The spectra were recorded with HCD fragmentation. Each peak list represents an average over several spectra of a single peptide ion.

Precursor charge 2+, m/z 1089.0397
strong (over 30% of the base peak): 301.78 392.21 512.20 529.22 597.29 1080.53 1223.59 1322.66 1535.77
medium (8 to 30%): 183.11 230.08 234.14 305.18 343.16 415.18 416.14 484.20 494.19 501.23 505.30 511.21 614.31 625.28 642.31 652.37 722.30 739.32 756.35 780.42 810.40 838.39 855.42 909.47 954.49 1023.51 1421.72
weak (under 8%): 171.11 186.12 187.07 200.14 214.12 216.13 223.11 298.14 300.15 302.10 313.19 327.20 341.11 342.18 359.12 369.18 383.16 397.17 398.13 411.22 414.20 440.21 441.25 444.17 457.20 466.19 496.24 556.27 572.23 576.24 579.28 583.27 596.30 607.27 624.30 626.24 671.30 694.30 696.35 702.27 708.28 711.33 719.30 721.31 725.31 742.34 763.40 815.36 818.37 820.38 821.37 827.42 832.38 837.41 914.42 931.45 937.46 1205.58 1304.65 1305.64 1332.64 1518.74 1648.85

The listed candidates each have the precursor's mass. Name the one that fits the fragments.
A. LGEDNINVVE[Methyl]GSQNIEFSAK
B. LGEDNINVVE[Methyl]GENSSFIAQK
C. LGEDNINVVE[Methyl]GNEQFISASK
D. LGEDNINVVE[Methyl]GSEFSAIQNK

Answer: C (LGEDNINVVE[Methyl]GNEQFISASK). b and y ions matched: 16 for A, 16 for B, 22 for C and 15 for D.

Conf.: 0.99
Peak annotations: y2 234.14, y3 305.18, y4 392.21, y5 505.30, y6 652.37, y7 780.42, y8 909.47, y9 1023.51, y10 1080.53, y11 1223.59, y12 1322.66, y13 1421.72, y14 1535.77, y15 1648.85, b2 171.11, b3 300.15, b4 415.18, b5 529.22, b6 642.31, b7 756.35, b8 855.42, b9 954.49, y2-H2O 216.13, y7-NH3 763.40, y11-H2O 1205.58, y12-H2O 1304.65, y12-NH3 1305.64, y14-NH3 1518.74, b4-H2O 397.17, b5-H2O 511.21, b5-NH3 512.20, b6-H2O 624.30, b6-NH3 625.28, b7-NH3 739.32, b8-H2O 837.41, b8-NH3 838.39, b9-NH3 937.46, a5 501.23, a6 614.31, a8 827.42, internal NV-CO 186.12, internal GE 187.07, internal NV 214.12, internal DN 230.08, internal GED 302.10, internal NVV 313.19, internal INV 327.20, internal EDN-H2O 341.11, internal NIN 342.18, internal DNI 343.16, internal EDN 359.12, internal VE[Methyl]GN 414.20, internal GEDN 416.14, internal NINV 441.25, internal E[Methyl]GNE 444.17, internal DNIN 457.20